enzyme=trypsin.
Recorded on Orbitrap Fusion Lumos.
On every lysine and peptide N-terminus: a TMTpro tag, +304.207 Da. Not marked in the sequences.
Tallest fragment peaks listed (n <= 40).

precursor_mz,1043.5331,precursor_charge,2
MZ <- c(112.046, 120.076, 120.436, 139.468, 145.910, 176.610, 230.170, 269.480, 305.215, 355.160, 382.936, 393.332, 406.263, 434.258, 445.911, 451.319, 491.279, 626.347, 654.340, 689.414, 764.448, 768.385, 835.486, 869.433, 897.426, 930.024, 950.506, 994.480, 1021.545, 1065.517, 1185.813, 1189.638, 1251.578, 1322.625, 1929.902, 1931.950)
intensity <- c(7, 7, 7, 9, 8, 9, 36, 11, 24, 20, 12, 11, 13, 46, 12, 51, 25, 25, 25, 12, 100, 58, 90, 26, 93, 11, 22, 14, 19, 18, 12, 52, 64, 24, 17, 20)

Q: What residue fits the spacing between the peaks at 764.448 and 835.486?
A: Gap 71.038: alanine (A), residue mass 71.037.

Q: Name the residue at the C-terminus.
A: Lysine (K)

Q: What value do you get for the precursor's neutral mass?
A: Computed: 2085.052 Da. Method: (m/z − 1.00728) × 2.

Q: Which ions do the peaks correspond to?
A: 451.319 (y1 +K); 764.448 (y4 +PSE); 835.486 (y5 +A); 950.506 (y6 +D); 1021.545 (y7 +A); 1189.638 (y9 +PA); 434.258 (b1 +E); 491.279 (b2 +G); 654.340 (b3 +Y); 768.385 (b4 +N); 897.426 (b5 +E); 994.480 (b6 +P); 1065.517 (b7 +A); 1251.578 (b9 +AD); 1322.625 (b10 +A); 406.263 (a1); 626.347 (a3); 869.433 (a5); 355.160 (int. PAAD); 305.215 (whole tag)

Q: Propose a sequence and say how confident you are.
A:
#1 EGYNEPAADAPSEK [0.99]

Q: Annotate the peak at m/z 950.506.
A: The ion y6 gives the peak at m/z 950.506; it corresponds to the last 6 residues (DAPSEK), charge 1+.

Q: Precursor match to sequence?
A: Against the calculated m/z of 1043.5329, the error is +0.2 ppm.

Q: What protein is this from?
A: E3 ubiquitin-protein ligase UBR3 (Ubr3, Q5U430), residues 223 to 236.

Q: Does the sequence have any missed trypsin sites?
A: No site was missed.